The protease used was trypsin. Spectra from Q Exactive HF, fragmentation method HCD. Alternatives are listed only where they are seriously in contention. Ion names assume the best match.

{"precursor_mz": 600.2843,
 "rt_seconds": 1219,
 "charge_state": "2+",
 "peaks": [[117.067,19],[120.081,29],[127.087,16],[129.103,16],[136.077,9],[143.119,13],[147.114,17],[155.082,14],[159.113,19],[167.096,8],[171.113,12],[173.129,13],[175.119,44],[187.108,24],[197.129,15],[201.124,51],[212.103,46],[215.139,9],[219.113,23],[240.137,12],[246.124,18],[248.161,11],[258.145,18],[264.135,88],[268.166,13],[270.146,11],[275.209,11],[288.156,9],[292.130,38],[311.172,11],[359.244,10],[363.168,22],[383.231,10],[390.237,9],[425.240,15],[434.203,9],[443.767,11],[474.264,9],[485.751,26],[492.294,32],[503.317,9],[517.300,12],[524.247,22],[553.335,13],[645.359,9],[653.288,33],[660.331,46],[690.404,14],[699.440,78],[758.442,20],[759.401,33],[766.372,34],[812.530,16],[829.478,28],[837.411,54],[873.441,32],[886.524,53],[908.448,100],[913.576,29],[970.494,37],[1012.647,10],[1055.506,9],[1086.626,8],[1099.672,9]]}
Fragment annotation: 117.07 is a1; 120.08 is imm. F; 136.08 is imm. Y; 175.12 is y1; 264.14 is a2; 292.13 is b2; 363.17 is b3; 434.20 is b4; 524.25 is y4; 653.29 is y5; 766.37 is y6; 837.41 is y7; 908.45 is y8; 1055.51 is y9
First choice: (cam)-SFAAIEAYDR (likely, 70%)